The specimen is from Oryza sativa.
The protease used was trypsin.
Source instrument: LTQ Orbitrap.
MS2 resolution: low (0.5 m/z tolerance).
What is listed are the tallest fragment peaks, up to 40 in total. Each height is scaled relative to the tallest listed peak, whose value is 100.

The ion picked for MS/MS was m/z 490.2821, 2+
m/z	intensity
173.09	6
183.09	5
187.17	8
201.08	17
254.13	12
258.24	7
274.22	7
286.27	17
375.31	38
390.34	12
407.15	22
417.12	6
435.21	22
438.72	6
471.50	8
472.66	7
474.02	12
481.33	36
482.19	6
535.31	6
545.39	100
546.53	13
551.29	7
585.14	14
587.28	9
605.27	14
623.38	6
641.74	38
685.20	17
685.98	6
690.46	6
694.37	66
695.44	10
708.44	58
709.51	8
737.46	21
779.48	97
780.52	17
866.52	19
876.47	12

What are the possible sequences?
{"LSAYGITVR": "99%"}

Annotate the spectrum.
274.22	y_2
375.31	y_3
545.39	y_5
708.44	y_6
779.48	y_7
390.34	y_7++
866.52	y_8
201.08	b_2
435.21	b_4
605.27	b_6
690.46	y_6-H2O
183.09	b_2-H2O
254.13	b_3-H2O
417.12	b_4-H2O
587.28	b_6-H2O
173.09	a_2
481.33	parent-H2O++
546.53	y_5 13C
709.51	y_6 13C
780.52	y_7 13C

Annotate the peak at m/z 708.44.
m/z 708.44 is y_6: the last 6 residues (YGITVR), charge 1+.

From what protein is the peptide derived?
RNA helicase (OsJ_05035, B9F1R2), residues 656 to 664.

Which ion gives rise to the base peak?
The peak at m/z 545.39 comes from y_5, that is, the last 5 residues (GITVR), charge 1+.

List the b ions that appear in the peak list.
b2, b4 and b6.